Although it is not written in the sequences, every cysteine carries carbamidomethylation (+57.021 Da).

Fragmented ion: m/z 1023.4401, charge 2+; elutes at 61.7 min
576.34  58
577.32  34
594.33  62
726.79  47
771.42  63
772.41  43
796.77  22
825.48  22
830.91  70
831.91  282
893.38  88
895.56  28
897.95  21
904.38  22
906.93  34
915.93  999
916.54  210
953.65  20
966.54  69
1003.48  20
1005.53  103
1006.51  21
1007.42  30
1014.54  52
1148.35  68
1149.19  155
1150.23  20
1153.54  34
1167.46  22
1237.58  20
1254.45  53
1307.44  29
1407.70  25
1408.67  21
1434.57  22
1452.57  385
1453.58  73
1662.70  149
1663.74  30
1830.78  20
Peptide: NTPAPLPTSCNPSDMSHGY 99%
Modifications: only the fixed ones | Mass error: +1.8 ppm | Bond coverage: 9 of 18 | Residues the ladder does not order: P3-A4, P5-L6, P7-T8, P12-H17, G18-Y19
Matched peaks: 576.34 -> b6-H2O, 726.79 -> y13++, 831.91 -> y15++, 893.38 -> y8, 904.38 -> b17++, 906.93 -> y17-H2O++, 915.93 -> y17++, 966.54 -> y18++, 1007.42 -> y9, 1014.54 -> prec-H2O++, 1153.54 -> b11, 1167.46 -> y10, 1237.58 -> y11-NH3, 1254.45 -> y11, 1452.57 -> y13, 1453.58 -> y13 isotope, 1662.70 -> y15, 1663.74 -> y15 isotope, 1830.78 -> y17

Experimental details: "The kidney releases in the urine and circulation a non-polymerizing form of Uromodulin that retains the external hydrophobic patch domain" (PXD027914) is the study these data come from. The sample was obtained from Homo sapiens. Experimental condition: method: Orbitrap Fusion Lumos, chymotrypsin digest, CID. Peptides were produced with chymotrypsin as the protease. Peptides were fragmented with CID. Low-resolution MS/MS; allow 0.5 m/z on fragment masses.